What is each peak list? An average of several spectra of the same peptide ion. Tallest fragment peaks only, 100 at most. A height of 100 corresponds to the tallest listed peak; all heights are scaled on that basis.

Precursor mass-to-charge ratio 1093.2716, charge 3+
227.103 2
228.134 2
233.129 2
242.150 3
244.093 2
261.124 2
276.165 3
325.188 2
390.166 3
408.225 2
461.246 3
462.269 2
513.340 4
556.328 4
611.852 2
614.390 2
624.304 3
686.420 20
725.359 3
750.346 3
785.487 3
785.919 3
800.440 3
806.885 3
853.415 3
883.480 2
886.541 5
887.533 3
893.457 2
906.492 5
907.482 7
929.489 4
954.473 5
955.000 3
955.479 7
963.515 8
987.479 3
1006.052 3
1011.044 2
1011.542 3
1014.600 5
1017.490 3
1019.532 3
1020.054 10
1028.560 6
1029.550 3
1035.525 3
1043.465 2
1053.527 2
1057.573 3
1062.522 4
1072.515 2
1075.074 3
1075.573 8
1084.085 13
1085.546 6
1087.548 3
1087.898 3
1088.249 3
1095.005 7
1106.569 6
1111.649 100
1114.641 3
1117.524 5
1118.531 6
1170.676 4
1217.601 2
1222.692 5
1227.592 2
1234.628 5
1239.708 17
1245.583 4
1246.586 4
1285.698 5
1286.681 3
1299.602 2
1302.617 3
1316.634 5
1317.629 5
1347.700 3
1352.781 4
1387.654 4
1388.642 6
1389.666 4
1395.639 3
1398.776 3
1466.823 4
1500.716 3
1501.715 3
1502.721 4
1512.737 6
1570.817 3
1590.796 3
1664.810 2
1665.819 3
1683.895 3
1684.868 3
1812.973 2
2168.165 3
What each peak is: y2 at 276.17 | y6 at 686.42 | y7 at 785.49 | y8 at 886.54 | y10 at 1014.60 | y11 at 1111.65 | y11 2+ at 556.33 | y12 at 1239.71 | y13 at 1352.78 | y14 at 1466.82 | b5 at 513.34 | b6 at 614.39 | b8 at 800.44 | b9 at 929.49 | b10 at 1057.57 | b11 at 1170.68 | b12 at 1285.70 | b13 at 1398.78 | b15 at 1570.82 | b15 2+ at 785.92 | b16 at 1683.90 | b17 2+ at 906.49 | b18 2+ at 963.52 | b19 2+ at 1020.05 | b20 2+ at 1084.09 | y12-NH3 at 1222.69 | y12-NH3 2+ at 611.85 | b18-NH3 2+ at 955.00 | b19-H2O 2+ at 1011.04 | b19-NH3 2+ at 1011.54 | b20-H2O 2+ at 1075.07 | b20-NH3 2+ at 1075.57 | NL internal at 228.13 | LQ internal at 242.15 | y8 iso1 at 887.53 | b12 iso1 at 1286.68
Matches:
1) KTLGLTGEEKIDIGDLQNLQPGATVPVTLTR	almost certain, 99%
Modifications: none | Molecular formula: C143H245N39O48 | Monoisotopic mass: 3276.7929 Da | Explained intensity: 56% | Cleavages seen: 19 of 30 | Order taken from the database: K1-L5, G7-E8, G14-D15, G22-A23, P26-L29, T30-R31

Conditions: This sample is of Escherichia coli origin. For these spectra the fragmentation method was HCD.